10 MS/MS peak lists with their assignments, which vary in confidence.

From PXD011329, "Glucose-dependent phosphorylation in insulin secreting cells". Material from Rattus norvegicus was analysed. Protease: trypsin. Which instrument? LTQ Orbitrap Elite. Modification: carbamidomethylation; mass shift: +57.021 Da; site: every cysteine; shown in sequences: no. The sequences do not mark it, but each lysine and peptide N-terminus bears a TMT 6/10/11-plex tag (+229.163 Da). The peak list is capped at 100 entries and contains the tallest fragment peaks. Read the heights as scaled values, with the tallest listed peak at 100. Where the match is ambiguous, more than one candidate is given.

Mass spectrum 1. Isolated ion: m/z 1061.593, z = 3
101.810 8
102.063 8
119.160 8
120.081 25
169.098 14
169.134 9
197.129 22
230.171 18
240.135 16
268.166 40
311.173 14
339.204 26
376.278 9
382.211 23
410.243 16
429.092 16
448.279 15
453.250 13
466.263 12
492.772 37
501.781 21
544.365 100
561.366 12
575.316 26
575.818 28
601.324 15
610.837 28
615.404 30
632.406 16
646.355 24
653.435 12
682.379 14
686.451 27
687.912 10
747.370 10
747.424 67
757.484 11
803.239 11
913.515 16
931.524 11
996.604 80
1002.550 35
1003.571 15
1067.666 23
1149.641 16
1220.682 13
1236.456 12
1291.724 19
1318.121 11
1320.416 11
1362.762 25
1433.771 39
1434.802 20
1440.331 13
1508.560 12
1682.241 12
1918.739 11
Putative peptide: AFLADPSAFAAAAPVAAATTAAPAAAAAPAK [highly likely]
Calculated mass: 3181.7541 Da
Fragment ions: 376.278 is y1; 544.365 is y3; 615.404 is y4; 686.451 is y5; 757.484 is y6; 996.604 is y9; 1067.666 is y10; 448.279 is b2; 561.366 is b3; 632.406 is b4; 747.424 is b5; 931.524 is b7; 1002.550 is b8; 1149.641 is b9; 1220.682 is b10; 1433.771 is b13; 913.515 is b7-H2O; 169.098 is int(AP); 169.134 is int(PV-CO); 197.129 is int(PV); 240.135 is int(AAP); 268.166 is int(APV); 311.173 is int(AAAP); 339.204 is int(AAPV); 382.211 is int(PAAAA); 410.243 is int(PVAAA); 453.250 is int(PAAAAA); 120.081 is imm F; 230.171 is whole tag

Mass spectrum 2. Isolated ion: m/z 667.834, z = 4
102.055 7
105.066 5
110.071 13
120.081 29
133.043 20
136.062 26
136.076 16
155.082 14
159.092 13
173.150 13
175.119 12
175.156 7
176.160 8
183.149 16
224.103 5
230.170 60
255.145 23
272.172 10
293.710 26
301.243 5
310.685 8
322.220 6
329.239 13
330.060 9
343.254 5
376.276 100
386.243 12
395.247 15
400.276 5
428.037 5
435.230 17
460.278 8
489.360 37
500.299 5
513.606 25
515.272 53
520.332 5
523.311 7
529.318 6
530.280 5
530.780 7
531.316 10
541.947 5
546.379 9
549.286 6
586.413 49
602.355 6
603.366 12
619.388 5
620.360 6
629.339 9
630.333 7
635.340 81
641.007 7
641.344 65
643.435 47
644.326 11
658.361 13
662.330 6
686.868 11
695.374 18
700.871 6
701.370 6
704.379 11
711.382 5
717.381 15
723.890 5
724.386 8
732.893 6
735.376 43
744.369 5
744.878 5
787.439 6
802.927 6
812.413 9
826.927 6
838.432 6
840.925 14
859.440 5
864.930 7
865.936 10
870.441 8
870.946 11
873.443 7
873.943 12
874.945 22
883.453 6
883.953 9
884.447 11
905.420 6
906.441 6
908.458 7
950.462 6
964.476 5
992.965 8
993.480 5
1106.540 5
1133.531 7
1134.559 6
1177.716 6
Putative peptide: VMAADADRPMLS(ph)PGGSCGPIK [almost certain]
Calculated mass: 2667.2990 Da
Fragment ions: 376.276 is y1; 489.360 is y2; 586.413 is y3; 293.710 is y3²⁺; 643.435 is y4; 322.220 is y4²⁺; 329.239 is b1; 460.278 is b2; 531.316 is b3; 602.355 is b4; 717.381 is b5; 530.280 is b8²⁺; 644.326 is b10²⁺; 700.871 is b11²⁺; 735.376 is b12-H3PO4²⁺; 812.413 is b14-H3PO4²⁺; 840.925 is b15-H3PO4²⁺; 884.447 is b16-H3PO4²⁺; 992.965 is b18-H3PO4²⁺; 301.243 is a1; 133.043 is imm C(cam); 230.170 is whole tag; 701.370 is b11²⁺ M+1

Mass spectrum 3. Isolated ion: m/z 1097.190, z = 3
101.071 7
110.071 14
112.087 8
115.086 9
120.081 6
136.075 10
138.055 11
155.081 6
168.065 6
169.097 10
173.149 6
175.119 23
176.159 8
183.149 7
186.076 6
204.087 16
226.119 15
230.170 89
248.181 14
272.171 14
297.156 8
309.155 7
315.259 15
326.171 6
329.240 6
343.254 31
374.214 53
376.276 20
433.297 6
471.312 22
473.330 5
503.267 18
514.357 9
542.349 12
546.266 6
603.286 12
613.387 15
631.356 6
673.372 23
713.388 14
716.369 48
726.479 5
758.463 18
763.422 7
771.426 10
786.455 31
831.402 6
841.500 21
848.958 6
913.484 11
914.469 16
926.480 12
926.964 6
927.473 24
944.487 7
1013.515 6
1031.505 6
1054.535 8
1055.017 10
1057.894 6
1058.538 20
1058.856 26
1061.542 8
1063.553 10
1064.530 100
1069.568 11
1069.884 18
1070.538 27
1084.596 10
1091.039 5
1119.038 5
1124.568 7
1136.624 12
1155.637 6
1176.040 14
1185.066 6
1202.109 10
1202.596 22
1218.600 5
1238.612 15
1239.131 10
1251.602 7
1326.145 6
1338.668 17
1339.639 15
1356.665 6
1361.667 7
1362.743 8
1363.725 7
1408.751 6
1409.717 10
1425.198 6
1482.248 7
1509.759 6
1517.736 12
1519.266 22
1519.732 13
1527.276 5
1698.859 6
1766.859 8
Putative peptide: LQAALDNEAGGRPAMEPGNGS(ph)LDLGGDAAGR [almost certain]
Calculated mass: 3288.5397 Da
Fragment ions: 175.119 is y1; 374.214 is y4; 546.266 is y6; 603.286 is y7; 716.369 is y8; 831.402 is y9; 944.487 is y10; 343.254 is b1; 471.312 is b2; 542.349 is b3; 613.387 is b4; 726.479 is b5; 841.500 is b6; 1084.596 is b8; 1155.637 is b9; 713.388 is b12²⁺; 927.473 is b16²⁺; 1061.542 is b19²⁺; 926.480 is y10-H2O; 1013.515 is y11-H3PO4; 1070.538 is y12-H3PO4; 1119.038 is y24-H3PO4²⁺; 1176.040 is y25-H3PO4²⁺; 1408.751 is b12-NH3; 1124.568 is b21-H3PO4²⁺; 1238.612 is b23-H3PO4²⁺; 315.259 is a1; 514.357 is a3; 1064.530 is p-H3PO4³⁺; 101.071 is imm Q; 112.087 is imm R-NH3; 230.170 is whole tag

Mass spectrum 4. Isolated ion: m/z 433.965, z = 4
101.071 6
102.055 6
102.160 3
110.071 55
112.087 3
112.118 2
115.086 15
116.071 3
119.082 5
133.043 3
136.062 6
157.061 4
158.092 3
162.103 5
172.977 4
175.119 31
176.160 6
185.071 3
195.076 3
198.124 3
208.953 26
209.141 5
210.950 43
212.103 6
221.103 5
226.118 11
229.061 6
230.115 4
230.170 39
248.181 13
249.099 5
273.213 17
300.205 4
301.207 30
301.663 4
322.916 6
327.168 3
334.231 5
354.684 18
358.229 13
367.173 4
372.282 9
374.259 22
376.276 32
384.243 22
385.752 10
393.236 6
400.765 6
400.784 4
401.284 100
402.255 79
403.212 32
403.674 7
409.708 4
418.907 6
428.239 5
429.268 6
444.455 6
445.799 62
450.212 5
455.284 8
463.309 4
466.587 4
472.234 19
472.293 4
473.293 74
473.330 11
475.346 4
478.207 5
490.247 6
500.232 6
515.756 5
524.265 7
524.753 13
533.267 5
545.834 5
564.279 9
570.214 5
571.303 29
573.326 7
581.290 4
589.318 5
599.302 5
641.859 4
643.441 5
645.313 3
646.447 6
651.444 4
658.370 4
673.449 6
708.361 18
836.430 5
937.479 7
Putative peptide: ATAPQTQHVS(ph)PMR [almost certain]
Calculated mass: 1731.8330 Da
Fragment ions: 175.119 is y1; 403.212 is y3; 570.214 is y4; 403.674 is y6²⁺; 301.207 is b1; 402.255 is b2; 473.293 is b3; 158.092 is y1-NH3; 472.234 is y4-H3PO4; 571.303 is y5-H3PO4; 708.361 is y6-H3PO4; 354.684 is y6-H3PO4²⁺; 533.267 is y9-H3PO4²⁺; 384.243 is b2-H2O; 455.284 is b3-H2O; 273.213 is a1; 374.259 is a2; 198.124 is int(PQ-CO); 212.103 is int(QT-H2O); 226.118 is int(PQ); 230.115 is int(QT); 327.168 is int(PQT); 367.173 is int(TQH); 101.071 is imm Q; 110.071 is imm H; 112.087 is imm R-NH3; 230.170 is whole tag

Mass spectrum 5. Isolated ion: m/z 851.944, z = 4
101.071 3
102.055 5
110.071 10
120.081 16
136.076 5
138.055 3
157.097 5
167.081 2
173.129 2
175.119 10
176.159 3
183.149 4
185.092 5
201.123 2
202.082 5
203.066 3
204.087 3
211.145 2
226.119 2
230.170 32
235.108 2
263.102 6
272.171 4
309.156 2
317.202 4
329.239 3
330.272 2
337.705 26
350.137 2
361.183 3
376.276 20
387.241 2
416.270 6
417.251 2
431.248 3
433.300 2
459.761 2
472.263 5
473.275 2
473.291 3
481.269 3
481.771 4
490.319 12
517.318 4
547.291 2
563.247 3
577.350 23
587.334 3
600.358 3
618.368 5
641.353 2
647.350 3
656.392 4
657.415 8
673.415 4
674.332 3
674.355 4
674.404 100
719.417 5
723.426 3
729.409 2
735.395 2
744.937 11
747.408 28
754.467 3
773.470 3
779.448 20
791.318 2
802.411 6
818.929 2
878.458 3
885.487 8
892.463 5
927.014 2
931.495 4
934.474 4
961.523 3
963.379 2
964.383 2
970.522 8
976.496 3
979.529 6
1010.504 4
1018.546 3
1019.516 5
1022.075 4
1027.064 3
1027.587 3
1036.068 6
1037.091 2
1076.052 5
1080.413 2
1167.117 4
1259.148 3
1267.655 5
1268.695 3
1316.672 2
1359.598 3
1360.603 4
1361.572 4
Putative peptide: SVTTEPSSLKS(ph)PDTSIFDSNVPSNK [highly likely]
Calculated mass: 3403.7368 Da
Fragment ions: 376.276 is y1; 490.319 is y2; 577.350 is y3; 674.404 is y4; 337.705 is y4²⁺; 773.470 is y5; 387.241 is y5²⁺; 317.202 is b1; 416.270 is b2; 517.318 is b3; 618.368 is b4; 747.408 is b5; 931.495 is b7; 744.937 is b10²⁺; 934.474 is b13²⁺; 473.291 is y2-NH3; 656.392 is y4-H2O; 600.358 is b4-H2O; 779.448 is b11-H3PO4²⁺; 885.487 is b13-H3PO4²⁺; 979.529 is b15-H3PO4²⁺; 1019.516 is b15-H2O²⁺; 1036.068 is b16-H3PO4²⁺; 1076.052 is b16-H2O²⁺; 1167.117 is b18-H3PO4²⁺; 1267.655 is b20-H3PO4²⁺; 719.417 is a5; 157.097 is int(PS-CO); 167.081 is int(PS-H2O); 173.129 is int(VT-CO); 185.092 is int(PS); 201.123 is int(VT); 202.082 is int(SN); 203.066 is int(DS); 235.108 is int(FD-CO); 263.102 is int(FD); 350.137 is int(FDS); 735.395 is int(LKS(ph)P); 102.055 is imm E; 120.081 is imm F; 230.170 is whole tag

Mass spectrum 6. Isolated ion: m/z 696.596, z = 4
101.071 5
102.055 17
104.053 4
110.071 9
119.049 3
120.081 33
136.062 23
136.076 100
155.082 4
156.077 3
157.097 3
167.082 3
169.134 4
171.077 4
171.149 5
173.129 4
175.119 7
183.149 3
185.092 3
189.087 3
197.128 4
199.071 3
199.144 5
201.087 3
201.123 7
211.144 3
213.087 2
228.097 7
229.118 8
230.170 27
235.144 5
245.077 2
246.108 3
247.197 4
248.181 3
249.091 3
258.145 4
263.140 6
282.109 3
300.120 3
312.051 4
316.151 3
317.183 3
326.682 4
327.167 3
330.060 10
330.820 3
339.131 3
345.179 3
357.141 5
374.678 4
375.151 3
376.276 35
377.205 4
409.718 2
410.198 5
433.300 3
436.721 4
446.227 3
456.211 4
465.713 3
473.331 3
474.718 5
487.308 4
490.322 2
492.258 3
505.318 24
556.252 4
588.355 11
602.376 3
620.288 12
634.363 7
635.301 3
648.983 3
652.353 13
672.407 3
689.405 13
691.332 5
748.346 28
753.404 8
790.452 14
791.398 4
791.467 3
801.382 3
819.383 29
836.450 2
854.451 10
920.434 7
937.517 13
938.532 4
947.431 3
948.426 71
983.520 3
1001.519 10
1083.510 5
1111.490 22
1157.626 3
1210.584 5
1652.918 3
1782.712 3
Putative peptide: WGDAGAEYVMESTGVFTTM(ox)EK [highly likely]
Calculated mass: 2782.3236 Da
Fragment ions: 376.276 is y1; 505.318 is y2; 652.353 is y3; 326.682 is y3²⁺; 753.404 is y4; 377.205 is y4²⁺; 854.451 is y5; 1001.519 is y6; 487.308 is y2-H2O; 588.355 is y3-CH4SO; 689.405 is y4-CH4SO; 790.452 is y5-CH4SO; 836.450 is y5-H2O; 937.517 is y6-CH4SO; 983.520 is y6-H2O; 492.258 is y6-H2O²⁺; 228.097 is int(STG-H2O); 246.108 is int(STG); 258.145 is int(TGV); 345.179 is int(STGV); 375.151 is int(ESTG); 102.055 is imm E; 104.053 is imm M; 120.081 is imm F; 136.076 is imm Y; 230.170 is whole tag

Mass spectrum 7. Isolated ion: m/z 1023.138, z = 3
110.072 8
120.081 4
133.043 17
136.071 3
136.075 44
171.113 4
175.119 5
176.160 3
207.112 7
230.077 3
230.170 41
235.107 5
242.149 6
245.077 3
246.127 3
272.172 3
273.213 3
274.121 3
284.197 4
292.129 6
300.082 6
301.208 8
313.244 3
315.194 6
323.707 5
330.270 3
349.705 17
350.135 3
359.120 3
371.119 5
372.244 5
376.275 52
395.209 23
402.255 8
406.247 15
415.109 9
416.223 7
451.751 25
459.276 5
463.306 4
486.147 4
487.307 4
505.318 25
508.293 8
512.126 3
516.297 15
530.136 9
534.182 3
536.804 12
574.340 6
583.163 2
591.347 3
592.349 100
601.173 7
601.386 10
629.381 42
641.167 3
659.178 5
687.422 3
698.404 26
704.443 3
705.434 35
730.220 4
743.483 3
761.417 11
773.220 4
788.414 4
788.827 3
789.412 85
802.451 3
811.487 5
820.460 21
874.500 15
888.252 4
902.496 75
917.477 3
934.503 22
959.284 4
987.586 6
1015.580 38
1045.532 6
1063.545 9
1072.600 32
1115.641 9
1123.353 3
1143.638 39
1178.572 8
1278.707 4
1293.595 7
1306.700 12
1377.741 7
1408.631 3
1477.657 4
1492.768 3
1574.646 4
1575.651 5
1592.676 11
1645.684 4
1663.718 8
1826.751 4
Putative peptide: ATGGLCLLGAYADS(ph)DDDENDISEK [almost certain]
Calculated mass: 3066.3783 Da
Fragment ions: 376.275 is y1; 505.318 is y2; 592.349 is y3; 705.434 is y4; 820.460 is y5; 934.503 is y6; 1063.545 is y7; 1178.572 is y8; 1293.595 is y9; 1408.631 is y10; 301.208 is b1; 402.255 is b2; 459.276 is b3; 516.297 is b4; 629.381 is b5; 789.412 is b6; 902.496 is b7; 1015.580 is b8; 1072.600 is b9; 1143.638 is b10; 1306.700 is b11; 1377.741 is b12; 1492.768 is b13; 487.307 is y2-H2O; 574.340 is y3-H2O; 687.422 is y4-H2O; 802.451 is y5-H2O; 917.477 is y6-NH3; 1045.532 is y7-H2O; 1477.657 is y11-H3PO4; 1592.676 is y12-H3PO4; 1663.718 is y13-H3PO4; 273.213 is a1; 601.386 is a5; 761.417 is a6; 874.500 is a7; 987.586 is a8; 1115.641 is a10; 1278.707 is a11; 171.113 is int(GL); 207.112 is int(AY-CO); 230.077 is int(ND); 235.107 is int(AY); 242.149 is int(LGA); 245.077 is int(DE); 246.127 is int(LC-CO); 274.121 is int(LC); 284.197 is int(LLG); 292.129 is int(GAY); 350.135 is int(YAD); 359.120 is int(DEN); 133.043 is imm C(cam); 136.075 is imm Y; 230.170 is whole tag

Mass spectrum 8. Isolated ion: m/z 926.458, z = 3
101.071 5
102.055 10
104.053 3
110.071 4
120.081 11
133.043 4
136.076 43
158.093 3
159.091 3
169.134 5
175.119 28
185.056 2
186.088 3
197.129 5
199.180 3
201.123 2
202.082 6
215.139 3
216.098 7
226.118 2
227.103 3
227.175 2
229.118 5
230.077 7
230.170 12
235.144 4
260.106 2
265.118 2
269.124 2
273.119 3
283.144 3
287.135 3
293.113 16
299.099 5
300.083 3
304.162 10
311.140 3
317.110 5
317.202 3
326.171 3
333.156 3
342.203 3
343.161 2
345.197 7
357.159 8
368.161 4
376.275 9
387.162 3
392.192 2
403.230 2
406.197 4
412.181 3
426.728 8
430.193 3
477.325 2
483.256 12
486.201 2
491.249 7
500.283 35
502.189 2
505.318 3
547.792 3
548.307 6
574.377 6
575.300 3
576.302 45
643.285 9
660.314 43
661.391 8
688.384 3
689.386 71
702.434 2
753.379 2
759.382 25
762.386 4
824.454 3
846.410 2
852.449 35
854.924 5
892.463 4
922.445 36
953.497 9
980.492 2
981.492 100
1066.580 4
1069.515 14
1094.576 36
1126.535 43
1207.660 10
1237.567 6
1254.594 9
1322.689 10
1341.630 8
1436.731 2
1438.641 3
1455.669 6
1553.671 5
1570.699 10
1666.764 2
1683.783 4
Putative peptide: SQMIYEIIDNSQGFYVCPVER [almost certain]
Calculated mass: 2776.3403 Da
Fragment ions: 175.119 is y1; 304.162 is y2; 403.230 is y3; 500.283 is y4; 660.314 is y5; 759.382 is y6; 922.445 is y7; 1069.515 is y8; 1126.535 is y9; 1254.594 is y10; 1341.630 is y11; 1455.669 is y12; 1570.699 is y13; 1683.783 is y14; 317.202 is b1; 576.302 is b3; 689.386 is b4; 852.449 is b5; 981.492 is b6; 1094.576 is b7; 1207.660 is b8; 1322.689 is b9; 1436.731 is b10; 158.093 is y1-NH3; 287.135 is y2-NH3; 483.256 is y4-NH3; 643.285 is y5-NH3; 1237.567 is y10-NH3; 1438.641 is y12-NH3; 1553.671 is y13-NH3; 1666.764 is y14-NH3; 548.307 is a3; 661.391 is a4; 824.454 is a5; 953.497 is a6; 1066.580 is a7; 169.134 is int(PV-CO); 186.088 is int(QG); 197.129 is int(PV); 199.180 is int(II-CO); 201.123 is int(ID-CO); 202.082 is int(NS); 216.098 is int(SQ); 227.175 is int(II); 229.118 is int(ID); 230.077 is int(DN); 260.106 is int(QM); 265.118 is int(YE-CO); 273.119 is int(SQG); 283.144 is int(FY-CO); 293.113 is int(YE); 299.099 is int(DNS-H2O); 311.140 is int(FY); 317.110 is int(DNS); 326.171 is int(PVE); 333.156 is int(QGF); 342.203 is int(IID); 343.161 is int(IDN); 357.159 is int(VCP); 368.161 is int(GFY); 387.162 is int(NSQG); 406.197 is int(IYE); 430.193 is int(IDNS); 486.201 is int(CPVE); 101.071 is imm Q; 102.055 is imm E; 104.053 is imm M; 120.081 is imm F; 133.043 is imm C(cam); 136.076 is imm Y; 230.170 is whole tag

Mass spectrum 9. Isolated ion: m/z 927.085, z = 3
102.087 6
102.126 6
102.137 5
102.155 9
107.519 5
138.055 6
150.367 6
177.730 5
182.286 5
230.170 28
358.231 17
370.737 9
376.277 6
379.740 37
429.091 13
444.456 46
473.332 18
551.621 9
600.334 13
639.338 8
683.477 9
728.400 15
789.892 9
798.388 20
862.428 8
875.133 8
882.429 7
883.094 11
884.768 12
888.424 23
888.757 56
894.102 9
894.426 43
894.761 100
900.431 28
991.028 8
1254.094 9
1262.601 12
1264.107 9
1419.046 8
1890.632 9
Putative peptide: QNQQS(ph)SSDSGSSSTSEDERPK [about even]; else QNQQSS(ph)SDSGSSSTSEDERPK [less likely]; else QNQQSSS(ph)DSGSSSTSEDERPK [less likely]
Fragment ions, assuming the first: 376.277 is y1; 473.332 is y2; 379.740 is y4²⁺; 639.338 is y9²⁺; 798.388 is y13²⁺; 358.231 is b1; 600.334 is b3; 728.400 is b4; 370.737 is y4-H2O²⁺; 789.892 is y13-NH3²⁺; 894.426 is p-H3PO4³⁺; 230.170 is whole tag; 894.761 is p-H3PO4³⁺ M+1

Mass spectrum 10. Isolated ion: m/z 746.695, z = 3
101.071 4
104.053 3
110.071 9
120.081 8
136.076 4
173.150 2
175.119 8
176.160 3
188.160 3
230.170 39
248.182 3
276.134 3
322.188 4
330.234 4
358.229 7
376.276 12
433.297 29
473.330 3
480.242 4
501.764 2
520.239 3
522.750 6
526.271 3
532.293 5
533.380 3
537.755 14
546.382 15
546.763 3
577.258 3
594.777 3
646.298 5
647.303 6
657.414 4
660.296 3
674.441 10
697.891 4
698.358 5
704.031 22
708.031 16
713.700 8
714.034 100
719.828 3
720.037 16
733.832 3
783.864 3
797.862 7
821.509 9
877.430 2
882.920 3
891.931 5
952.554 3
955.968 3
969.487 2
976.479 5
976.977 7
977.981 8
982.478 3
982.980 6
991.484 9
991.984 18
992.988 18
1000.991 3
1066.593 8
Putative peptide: QSSSS(ph)RDDNMFQIGK [about even]; else QSSS(ph)SRDDNMFQIGK [about even]
Fragment ions, assuming the first: 376.276 is y1; 433.297 is y2; 546.382 is y3; 674.441 is y4; 821.509 is y5; 952.554 is y6; 1066.593 is y7; 358.229 is b1; 532.293 is b3; 657.414 is y4-NH3; 891.931 is y14-H3PO4²⁺; 480.242 is b7-H3PO4²⁺; 537.755 is b8-H3PO4²⁺; 594.777 is b9-H3PO4²⁺; 660.296 is b10-H3PO4²⁺; 733.832 is b11-H3PO4²⁺; 797.862 is b12-H3PO4²⁺; 882.920 is b14-H3PO4²⁺; 330.234 is a1; 714.034 is p-H3PO4³⁺; 276.134 is int(FQ); 101.071 is imm Q; 104.053 is imm M; 120.081 is imm F; 230.170 is whole tag